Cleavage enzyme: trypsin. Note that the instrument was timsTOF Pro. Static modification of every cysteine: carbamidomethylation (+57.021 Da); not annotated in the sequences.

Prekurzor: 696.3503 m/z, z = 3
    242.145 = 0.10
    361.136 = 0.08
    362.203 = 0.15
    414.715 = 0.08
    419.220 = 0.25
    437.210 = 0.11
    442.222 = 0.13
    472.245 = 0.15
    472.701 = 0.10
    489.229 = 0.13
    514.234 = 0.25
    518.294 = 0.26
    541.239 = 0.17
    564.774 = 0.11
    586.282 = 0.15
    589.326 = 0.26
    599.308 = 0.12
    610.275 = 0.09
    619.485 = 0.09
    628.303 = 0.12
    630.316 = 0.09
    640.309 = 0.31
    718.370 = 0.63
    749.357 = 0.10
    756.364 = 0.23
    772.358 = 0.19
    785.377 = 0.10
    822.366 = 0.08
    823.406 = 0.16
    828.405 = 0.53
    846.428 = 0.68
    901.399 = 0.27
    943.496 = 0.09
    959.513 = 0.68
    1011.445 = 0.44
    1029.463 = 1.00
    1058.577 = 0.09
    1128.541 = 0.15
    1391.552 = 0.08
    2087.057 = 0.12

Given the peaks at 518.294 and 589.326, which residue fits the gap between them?
Gap 71.032: alanine (A), residue mass 71.037.

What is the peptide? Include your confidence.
{"SGESKPWEQVLQEAVGTNK": "almost certain, 99%"}

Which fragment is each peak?
b4 361.136 | y3 362.203 | y8-18^2 414.715 | y4 419.220 | b5 489.229 | y5 518.294 | internal PWEQ 541.239 | b10^2 564.774 | b6 586.282 | y6 589.326 | internal PWEQV 640.309 | y7 718.370 | b7 772.358 | b14^2 785.377 | y8-18 828.405 | y8 846.428 | b8 901.399 | y9 959.513 | b9-18 1011.445 | b9 1029.463 | y10 1058.577 | b10 1128.541

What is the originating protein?
Angiotensin-converting enzyme (LOC110491548, A0A8C7PCU0, Oncorhynchus mykiss), residues 565 to 583; number of other genes with the same peptide: 3.

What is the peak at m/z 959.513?
The ion y9 accounts for m/z 959.513: the last 9 residues (LQEAVGTNK), charge 1+.